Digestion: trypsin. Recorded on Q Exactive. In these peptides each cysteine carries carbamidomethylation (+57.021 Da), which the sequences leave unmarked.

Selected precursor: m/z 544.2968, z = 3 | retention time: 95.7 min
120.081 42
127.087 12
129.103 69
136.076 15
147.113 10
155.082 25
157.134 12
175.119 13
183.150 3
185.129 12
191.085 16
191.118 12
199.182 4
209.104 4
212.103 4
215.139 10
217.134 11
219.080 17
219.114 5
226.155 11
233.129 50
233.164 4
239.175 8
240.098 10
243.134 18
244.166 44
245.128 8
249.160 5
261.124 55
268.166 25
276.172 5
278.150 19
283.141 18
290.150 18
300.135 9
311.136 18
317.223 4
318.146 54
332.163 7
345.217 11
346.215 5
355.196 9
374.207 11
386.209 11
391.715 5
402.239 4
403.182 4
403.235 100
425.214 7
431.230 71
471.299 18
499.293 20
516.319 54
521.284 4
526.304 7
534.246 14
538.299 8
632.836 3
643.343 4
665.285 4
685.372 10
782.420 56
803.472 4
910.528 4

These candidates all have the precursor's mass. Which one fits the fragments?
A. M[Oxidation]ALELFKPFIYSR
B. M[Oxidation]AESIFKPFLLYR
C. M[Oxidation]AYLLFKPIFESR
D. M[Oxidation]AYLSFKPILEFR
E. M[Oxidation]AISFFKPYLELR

The peptide is M[Oxidation]ALELFKPFIYSR (A). Count the b and y ions that match: 9 for A, 2 for B, 3 for C, 2 for D and 3 for E.

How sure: 0.90
Annotated peaks: 120.081 is imm. F, 136.076 is imm. Y, 155.082 is b2-CH4SO, 175.119 is y1, 191.085 is a2, 219.080 is b2, 245.128 is y2-NH3, 268.166 is b3-CH4SO, 332.163 is b3, 391.715 is y6^2, 425.214 is y3, 538.299 is y4, 685.372 is y5, 782.420 is y6, 910.528 is y7